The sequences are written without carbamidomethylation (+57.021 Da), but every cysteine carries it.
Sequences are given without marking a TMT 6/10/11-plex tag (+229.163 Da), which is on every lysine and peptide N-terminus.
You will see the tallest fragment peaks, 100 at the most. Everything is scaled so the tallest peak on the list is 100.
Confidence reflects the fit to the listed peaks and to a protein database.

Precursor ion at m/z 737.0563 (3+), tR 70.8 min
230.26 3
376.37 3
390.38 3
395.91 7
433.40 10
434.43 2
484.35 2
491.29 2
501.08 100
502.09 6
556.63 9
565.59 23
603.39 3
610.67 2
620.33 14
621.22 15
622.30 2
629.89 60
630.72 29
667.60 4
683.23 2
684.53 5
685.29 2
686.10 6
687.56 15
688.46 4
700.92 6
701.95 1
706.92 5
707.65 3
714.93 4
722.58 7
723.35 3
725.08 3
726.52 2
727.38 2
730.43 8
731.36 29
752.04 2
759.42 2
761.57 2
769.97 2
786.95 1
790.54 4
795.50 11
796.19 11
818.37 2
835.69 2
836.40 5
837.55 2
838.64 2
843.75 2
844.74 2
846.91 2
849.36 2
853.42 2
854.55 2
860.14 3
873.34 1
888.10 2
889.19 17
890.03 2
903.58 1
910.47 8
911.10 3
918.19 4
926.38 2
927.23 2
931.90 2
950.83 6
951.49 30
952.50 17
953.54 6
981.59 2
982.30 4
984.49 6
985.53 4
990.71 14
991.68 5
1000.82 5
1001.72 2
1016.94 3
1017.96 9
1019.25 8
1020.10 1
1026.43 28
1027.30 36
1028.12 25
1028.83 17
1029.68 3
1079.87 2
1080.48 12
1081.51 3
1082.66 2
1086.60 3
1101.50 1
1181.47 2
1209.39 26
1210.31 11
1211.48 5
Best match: CTESEDEEPIKGK (0.99)
Mods: only the fixed ones | Calculated monoisotopic mass: 2208.1552 Da | Precursor mass error: -3.7 ppm | Bonds covered: 10 of 12 | Protein match: Ubiquitin carboxyl-terminal hydrolase (USP14, A0A671Y160) | Protein positions: 256-268 | Measured neutral mass: 2208.147 Da | Residues whose order the peaks leave open: S4-E5, P9-I10
Peak identities: y1 at 376.37, y2 at 433.40, y3 at 790.54, y5 at 1000.82, y5(2+) at 501.08, y6(2+) at 565.59, y7(2+) at 629.89, y8(2+) at 687.56, y10(2+) at 795.50, y11(2+) at 860.14, y12(2+) at 910.47, b1 at 390.38, b2 at 491.29, b3 at 620.33, b5 at 836.40, b6 at 951.49, b7 at 1080.48, b8 at 1209.39, b11(2+) at 889.19, y6-18(2+) at 556.63, y7-18(2+) at 621.22, b5-18 at 818.37, precursor-18(3+) at 731.36, y2+i at 434.43, b5+i at 837.55, b6+i at 952.50, y5+i at 1001.72, b7+i at 1081.51, b8+i at 1210.31

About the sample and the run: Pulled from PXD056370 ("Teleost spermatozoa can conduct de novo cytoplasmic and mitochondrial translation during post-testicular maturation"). Sample origin: Sparus aurata. The protease here was trypsin. The spectra were recorded with CID fragmentation. Expect fragment mass errors of up to 0.5 m/z.